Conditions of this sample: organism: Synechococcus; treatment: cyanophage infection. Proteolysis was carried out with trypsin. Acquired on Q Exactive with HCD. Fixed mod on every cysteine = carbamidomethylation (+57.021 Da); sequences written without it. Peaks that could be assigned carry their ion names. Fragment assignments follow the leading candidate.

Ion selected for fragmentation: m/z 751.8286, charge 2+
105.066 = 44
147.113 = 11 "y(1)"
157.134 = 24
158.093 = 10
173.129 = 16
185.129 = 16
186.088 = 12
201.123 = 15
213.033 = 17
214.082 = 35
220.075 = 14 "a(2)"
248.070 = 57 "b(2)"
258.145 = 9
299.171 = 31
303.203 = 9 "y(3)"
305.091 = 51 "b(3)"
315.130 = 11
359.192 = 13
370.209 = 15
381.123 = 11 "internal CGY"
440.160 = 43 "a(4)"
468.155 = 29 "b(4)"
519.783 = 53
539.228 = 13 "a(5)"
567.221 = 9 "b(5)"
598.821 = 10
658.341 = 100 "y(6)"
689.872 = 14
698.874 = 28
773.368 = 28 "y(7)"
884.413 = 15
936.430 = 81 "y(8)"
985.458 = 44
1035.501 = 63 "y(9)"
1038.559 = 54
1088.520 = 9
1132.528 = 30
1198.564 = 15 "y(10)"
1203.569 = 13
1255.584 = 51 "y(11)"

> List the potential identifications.
SCGYVYDPEEGVK (0.99)

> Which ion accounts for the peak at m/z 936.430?
For m/z 936.430, the assignment is y(8): the last 8 residues (YDPEEGVK), charge 1+.

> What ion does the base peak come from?
m/z 658.341: y(6), the last 6 residues (PEEGVK), charge 1+.

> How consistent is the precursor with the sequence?
The theoretical m/z is 751.8270, which gives an error of +2.1 ppm.

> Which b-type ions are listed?
b2, b3, b4 and b5.